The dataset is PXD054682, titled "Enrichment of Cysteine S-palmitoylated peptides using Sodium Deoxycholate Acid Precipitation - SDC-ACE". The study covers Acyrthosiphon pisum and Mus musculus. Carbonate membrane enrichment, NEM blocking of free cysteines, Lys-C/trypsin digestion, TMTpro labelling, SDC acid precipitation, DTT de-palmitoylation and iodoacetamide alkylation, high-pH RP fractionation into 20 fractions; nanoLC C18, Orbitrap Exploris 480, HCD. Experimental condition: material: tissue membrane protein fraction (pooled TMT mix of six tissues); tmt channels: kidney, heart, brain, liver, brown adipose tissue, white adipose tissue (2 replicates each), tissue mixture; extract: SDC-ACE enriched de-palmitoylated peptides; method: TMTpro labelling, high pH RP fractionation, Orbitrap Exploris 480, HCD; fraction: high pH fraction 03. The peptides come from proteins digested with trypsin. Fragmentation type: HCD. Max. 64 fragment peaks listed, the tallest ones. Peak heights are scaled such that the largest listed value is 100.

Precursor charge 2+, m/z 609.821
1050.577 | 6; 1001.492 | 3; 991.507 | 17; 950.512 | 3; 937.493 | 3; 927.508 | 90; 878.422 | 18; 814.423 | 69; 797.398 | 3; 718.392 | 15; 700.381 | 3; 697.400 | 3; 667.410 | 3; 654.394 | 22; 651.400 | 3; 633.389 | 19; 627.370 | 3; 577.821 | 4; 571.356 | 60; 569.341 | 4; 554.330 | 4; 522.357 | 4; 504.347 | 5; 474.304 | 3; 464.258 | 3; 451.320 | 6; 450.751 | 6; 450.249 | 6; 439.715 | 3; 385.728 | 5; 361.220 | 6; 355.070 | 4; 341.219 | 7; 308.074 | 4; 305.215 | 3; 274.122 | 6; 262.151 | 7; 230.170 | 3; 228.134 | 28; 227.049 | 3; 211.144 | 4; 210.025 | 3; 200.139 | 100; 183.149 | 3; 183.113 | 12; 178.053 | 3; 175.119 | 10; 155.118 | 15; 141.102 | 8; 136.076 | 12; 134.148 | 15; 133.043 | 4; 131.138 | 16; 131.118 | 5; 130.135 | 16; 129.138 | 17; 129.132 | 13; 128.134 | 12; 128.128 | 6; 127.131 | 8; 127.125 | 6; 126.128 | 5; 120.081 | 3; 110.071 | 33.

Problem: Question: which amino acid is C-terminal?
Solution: R, that is, arginine.

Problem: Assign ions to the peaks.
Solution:
Imm-C(cam) 133.043
y1 175.119
a2 200.139
b2 228.134
y2 262.151
b3 341.219
y3 361.220
y7²⁺ 439.715
y4 474.304
y5-NH3 554.330
y5 571.356
precursor-CH4SO²⁺ 577.821
y6-CH4SO 654.394
y6-H2O 700.381
y6 718.392
y7-CH4SO 814.423
y7 878.422
y8-CH4SO 927.508
y8 991.507

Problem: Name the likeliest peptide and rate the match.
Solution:
  NILC(cam)M(ox)PIVSR (99%)

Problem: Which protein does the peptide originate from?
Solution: cAMP and cAMP-inhibited cGMP 3',5'-cyclic phosphodiesterase 10A (Pde10a, Q8CA95, Mus musculus), residues 370 to 379 (other genes whose proteins hold it: 1).

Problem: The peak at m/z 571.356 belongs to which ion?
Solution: At m/z 571.356: y5, corresponding to the last 5 residues (PIVSR), charge 1+.

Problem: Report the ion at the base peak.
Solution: For m/z 200.139, the assignment is a2: the first 2 residues (NI), charge 1+, minus CO.

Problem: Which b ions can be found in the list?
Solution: b2 and b3.